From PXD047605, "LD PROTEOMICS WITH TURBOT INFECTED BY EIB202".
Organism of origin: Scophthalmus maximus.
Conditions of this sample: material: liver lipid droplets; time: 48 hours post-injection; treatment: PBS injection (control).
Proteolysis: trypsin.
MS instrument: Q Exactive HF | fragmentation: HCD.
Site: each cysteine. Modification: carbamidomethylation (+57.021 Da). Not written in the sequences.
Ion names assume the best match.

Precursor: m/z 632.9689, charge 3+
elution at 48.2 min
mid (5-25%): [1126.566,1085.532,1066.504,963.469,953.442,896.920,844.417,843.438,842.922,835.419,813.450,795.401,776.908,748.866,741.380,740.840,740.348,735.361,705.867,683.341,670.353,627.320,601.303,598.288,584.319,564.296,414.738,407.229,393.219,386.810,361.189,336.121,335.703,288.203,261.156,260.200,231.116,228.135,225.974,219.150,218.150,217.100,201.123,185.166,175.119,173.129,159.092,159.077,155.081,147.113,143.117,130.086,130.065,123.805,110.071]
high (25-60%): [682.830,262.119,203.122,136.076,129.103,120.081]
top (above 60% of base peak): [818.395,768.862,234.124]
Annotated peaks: 120.08 (immonium F), 136.08 (immonium Y), 175.12 (y1), 234.12 (a2), 262.12 (b2), 288.20 (y2), 335.70 (y5++), 336.12 (internal GDY), 361.19 (b3), 393.22 (y6++), 601.30 (y10++), 682.83 (y11++), 740.35 (y12++), 740.84 (b13++), 768.86 (y13++), 818.40 (y14++)
Candidates, best first: {"NFVGDYLGMDDRPELR": "almost certain"}
PTMs: none
Elemental formula: C82H125N23O27S
Monoisotopic mass: 1895.8836 Da
Intensity explained: 50%
Backbone bonds with an ion: 10 of 15